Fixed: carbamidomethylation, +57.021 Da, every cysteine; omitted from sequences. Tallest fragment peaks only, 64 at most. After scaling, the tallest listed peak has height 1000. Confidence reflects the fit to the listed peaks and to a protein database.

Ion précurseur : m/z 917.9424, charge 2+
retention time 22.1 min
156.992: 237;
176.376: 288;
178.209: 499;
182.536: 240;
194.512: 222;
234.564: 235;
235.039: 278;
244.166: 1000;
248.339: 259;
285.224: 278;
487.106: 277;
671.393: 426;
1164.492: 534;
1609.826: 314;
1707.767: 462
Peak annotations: y_2+ at 244.166, y_10+ at 1164.492, b_6+ at 671.393
Peptide call: KIGCVINNSCTETNPK (0.60)

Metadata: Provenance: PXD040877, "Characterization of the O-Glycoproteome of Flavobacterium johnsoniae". Source organism: Flavobacterium johnsoniae UW101. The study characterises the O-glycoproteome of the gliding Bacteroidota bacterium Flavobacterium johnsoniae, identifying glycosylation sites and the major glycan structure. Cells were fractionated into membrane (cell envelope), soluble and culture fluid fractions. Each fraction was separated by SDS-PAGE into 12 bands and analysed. Experimental condition: strain: UW101; extract: SDS-PAGE gel bands, trypsin digest. Protease: trypsin. Spectrometer: Orbitrap Fusion Lumos.